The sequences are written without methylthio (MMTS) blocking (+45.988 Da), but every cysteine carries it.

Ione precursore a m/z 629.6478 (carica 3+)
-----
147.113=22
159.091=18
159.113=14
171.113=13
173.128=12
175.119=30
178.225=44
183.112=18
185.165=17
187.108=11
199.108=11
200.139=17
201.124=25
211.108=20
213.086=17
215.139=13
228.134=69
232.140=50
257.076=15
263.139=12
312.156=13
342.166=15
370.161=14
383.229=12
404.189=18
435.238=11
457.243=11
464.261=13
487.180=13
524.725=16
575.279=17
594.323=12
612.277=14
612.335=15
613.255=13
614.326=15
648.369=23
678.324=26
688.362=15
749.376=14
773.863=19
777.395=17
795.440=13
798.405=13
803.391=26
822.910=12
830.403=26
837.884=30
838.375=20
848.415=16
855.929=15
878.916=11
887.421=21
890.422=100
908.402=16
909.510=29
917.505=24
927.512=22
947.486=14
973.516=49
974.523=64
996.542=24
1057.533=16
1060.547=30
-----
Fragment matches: 175.12 -> y1+ +R, 435.24 -> y3+ +LM(+15.99), 678.32 -> y5+ +NE, 777.40 -> y6+ +V, 973.52 -> y8+ +PV, 1060.55 -> y9+ +S, 773.86 -> y13++, 830.40 -> y14++ +L, 887.42 -> y15++ +N, 228.13 -> b2+ +LN, 614.33 -> y5-CH4SO+, 909.51 -> y8-CH4SO+, 996.54 -> y9-CH4SO+, 798.41 -> y14-CH4SO++, 878.92 -> y15-NH3++, 211.11 -> b2-NH3+, 200.14 -> a2+, 383.23 -> internal SPVV, 487.18 -> internal SCIH
Peptide call: LNLSCIHSPVVNELM(+15.99)R - firm, 99%
PTMs: oxidation on M15
Elemental formula: C79H135N23O24S3
Monoisotopic mass: 1885.9212 Da
Precursor mass error: +0.2 ppm
Intensity explained: 33%
Taxon: Mus musculus
Precursor neutral mass: 1885.922 Da
Residues the ladder does not order: S4-H7, P9-V10, N12-E13, L14-M15

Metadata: The origin of the sample is Mus musculus. Sample conditions: strain: TSGFP trophoblast stem cell line; material: trophoblast stem cells; genotype: Tbl1x-3xFlag overexpression; treatment: PD0325901; dose: 3 µM; extract: anti-FLAG co-immunoprecipitation of nuclear extract, on-bead digest; method: Orbitrap Fusion Lumos. Proteins were cut into peptides with trypsin. Acquired with HCD fragmentation.